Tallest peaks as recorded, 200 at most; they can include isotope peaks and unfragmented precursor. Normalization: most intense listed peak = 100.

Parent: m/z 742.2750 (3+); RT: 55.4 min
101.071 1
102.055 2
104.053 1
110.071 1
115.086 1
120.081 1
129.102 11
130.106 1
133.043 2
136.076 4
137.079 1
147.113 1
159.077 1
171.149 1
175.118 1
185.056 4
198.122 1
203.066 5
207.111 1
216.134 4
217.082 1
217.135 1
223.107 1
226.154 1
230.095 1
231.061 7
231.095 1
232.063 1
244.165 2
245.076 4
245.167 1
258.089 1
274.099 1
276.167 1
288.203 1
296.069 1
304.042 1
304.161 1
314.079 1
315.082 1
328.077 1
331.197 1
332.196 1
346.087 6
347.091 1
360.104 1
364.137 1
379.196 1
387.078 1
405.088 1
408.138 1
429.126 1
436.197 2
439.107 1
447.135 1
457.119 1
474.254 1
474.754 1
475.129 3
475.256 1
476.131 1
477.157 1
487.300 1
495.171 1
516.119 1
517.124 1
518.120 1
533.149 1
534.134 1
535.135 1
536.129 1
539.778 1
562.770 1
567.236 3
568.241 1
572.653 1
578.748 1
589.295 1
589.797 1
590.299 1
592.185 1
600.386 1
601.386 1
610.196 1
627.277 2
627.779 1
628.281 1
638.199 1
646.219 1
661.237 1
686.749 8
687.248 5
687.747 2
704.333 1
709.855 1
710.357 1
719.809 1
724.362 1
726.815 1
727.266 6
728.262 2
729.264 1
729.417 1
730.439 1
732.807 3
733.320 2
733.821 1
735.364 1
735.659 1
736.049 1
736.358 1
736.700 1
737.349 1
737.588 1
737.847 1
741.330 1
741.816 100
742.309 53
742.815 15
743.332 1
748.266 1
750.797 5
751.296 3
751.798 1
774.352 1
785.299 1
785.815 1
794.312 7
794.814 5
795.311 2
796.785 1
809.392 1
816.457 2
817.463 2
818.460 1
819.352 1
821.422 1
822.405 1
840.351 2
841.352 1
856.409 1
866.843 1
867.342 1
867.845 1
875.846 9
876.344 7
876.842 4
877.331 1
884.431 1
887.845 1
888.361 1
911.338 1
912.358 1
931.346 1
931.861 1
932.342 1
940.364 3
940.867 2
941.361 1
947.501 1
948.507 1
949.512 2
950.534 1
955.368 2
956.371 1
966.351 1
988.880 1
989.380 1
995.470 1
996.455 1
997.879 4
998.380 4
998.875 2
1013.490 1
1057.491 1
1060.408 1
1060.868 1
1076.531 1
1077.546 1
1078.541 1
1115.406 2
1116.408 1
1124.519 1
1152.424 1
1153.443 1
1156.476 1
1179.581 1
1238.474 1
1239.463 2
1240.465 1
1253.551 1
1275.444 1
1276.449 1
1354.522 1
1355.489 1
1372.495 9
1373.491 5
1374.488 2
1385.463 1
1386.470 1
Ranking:
1) DDDEYSKPC[Carbamidomethyl]C[Carbamidomethyl]DLC[Carbamidomethyl]MC[Carbamidomethyl]TR (99%)
Mods: carbamidomethylation on C9, carbamidomethylation on C10, carbamidomethylation on C13 and carbamidomethylation on C15; Molecular formula: C85H133N25O35S5; Mass error: +1.4 ppm; Bonds covered: 14 of 16; Measured neutral mass: 2223.803 Da
Labelled peaks: E immonium (102.055), M immonium (104.053), C(cam) immonium (133.043), Y immonium (136.076), Y immonium M+1 (137.079), y1 (175.118), internal-SK-H2O (198.122), a2 (203.066), internal-SK (216.134), internal-DE-CO (217.082), internal-SK M+1 (217.135), internal-KP (226.154), internal-PC[Carbamidomethyl]-CO (230.095), b2 (231.061), b2 M+1 (232.063), internal-DE (245.076), internal-PC[Carbamidomethyl] (258.089), y2 (276.167), b3-H2O (328.077), b3 (346.087), b3 M+1 (347.091), internal-DDE (360.104), y5(2+) (364.137), internal-YSK (379.196), internal-DEY (408.138), y3 (436.197), a4 (447.135), b4-H2O (457.119), b4 (475.129), b4 M+1 (476.131), internal-DEYS (495.171), internal-PC[Carbamidomethyl]C[Carbamidomethyl]D (533.149), y4 (567.236), y4 M+1 (568.241), a5 (610.196), b5 (638.199), y10(2+) (686.749), y10(2+) M+1 (687.248), y10(2+) M+2 (687.747), y5 (727.266), y11(2+) (750.797), y11(2+) M+1 (751.296), y11(2+) M+2 (751.798), y12-H2O(2+) (785.299), y12(2+) (794.312), y12(2+) M+1 (794.814), y12(2+) M+2 (795.311), y6 (840.351), y6 M+1 (841.352), y13-H2O(2+) (866.843), y13-H2O(2+) M+1 (867.342), y13-H2O(2+) M+2 (867.845), y13(2+) (875.846), y13(2+) M+1 (876.344), y13(2+) M+2 (876.842), y14(2+) (940.364), y14(2+) M+1 (940.867), y14(2+) M+2 (941.361), y15-H2O(2+) (988.880), y15-H2O(2+) M+1 (989.380), y15(2+) (997.879), y15(2+) M+1 (998.380), y15(2+) M+2 (998.875), y8 (1115.406), y8 M+1 (1116.408), y9 (1275.444), y9 M+1 (1276.449), y10 (1372.495), y10 M+1 (1373.491), y10 M+2 (1374.488), b11 (1385.463), b11 M+1 (1386.470)

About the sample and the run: Sample conditions: material: tempeh; extract: SDS lysate, S-Trap tryptic peptides. Digestion protease: trypsin. Instrument: Orbitrap Exploris 480; fragmentation: HCD.